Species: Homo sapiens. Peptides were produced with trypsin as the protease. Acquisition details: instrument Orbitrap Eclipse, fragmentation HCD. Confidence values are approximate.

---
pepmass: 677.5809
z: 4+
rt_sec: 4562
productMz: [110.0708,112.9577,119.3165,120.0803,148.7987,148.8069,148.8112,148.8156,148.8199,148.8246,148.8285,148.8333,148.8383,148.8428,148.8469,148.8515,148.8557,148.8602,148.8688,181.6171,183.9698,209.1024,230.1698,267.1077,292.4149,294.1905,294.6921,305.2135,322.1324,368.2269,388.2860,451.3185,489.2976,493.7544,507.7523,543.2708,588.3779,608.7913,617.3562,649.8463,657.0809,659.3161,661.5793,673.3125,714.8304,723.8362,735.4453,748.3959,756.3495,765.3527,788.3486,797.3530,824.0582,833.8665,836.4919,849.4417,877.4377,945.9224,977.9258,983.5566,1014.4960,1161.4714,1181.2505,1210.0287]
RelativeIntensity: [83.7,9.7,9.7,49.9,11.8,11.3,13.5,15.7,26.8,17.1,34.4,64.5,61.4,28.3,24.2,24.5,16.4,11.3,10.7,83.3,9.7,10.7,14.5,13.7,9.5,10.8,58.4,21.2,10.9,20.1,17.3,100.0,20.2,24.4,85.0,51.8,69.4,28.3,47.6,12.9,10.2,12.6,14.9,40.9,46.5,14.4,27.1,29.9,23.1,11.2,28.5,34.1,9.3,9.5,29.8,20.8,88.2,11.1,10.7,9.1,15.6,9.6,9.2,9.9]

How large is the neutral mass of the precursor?
Evaluating 4 × (m/z − 1.00728) gives 2706.294 Da.

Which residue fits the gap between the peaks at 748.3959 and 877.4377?
With a residue mass of 129.0426, glutamate (E) matches the gap of 129.0418.

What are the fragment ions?
- y1 +K(+304.21), 451.3185
- y2 +H, 588.3779
- y2++, 294.6921
- y3 +F, 735.4453
- y3++, 368.2269
- y4 +T, 836.4919
- y5 +F, 983.5566
- b2 +(+304.21)-PS, 489.2976
- b3 +Q, 617.3562
- b4 +M, 748.3959
- b5 +E, 877.4377
- b6 +H, 1014.4960
- b6++, 507.7523
- b7++ +A, 543.2708
- b8++ +M, 608.7913
- b9++ +E, 673.3125
- b10++ +T, 723.8362
- b11++ +M(+15.99), 797.3530
- b10-H2O++, 714.8304
- b11-H2O++, 788.3486
- b14-H2O++, 977.9258
- a5, 849.4417
- p-CH4SO++++, 661.5793
- internal HA, 209.1024
- internal EH, 267.1077
- imm. H, 110.0708
- imm. F, 120.0803
- tag ion, 305.2135

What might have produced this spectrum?
(+304.21)-PSQMEHAMETM(+15.99)MFTFHK(+304.21) 90%; else (+304.21)-PSQMEHAMETMM(+15.99)FTFHK(+304.21) 10%
These differ only in where the modification sits.

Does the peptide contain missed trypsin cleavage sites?
No.

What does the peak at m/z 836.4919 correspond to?
It is y4 at m/z 836.4919: the last 4 residues (TFHK), charge 1+.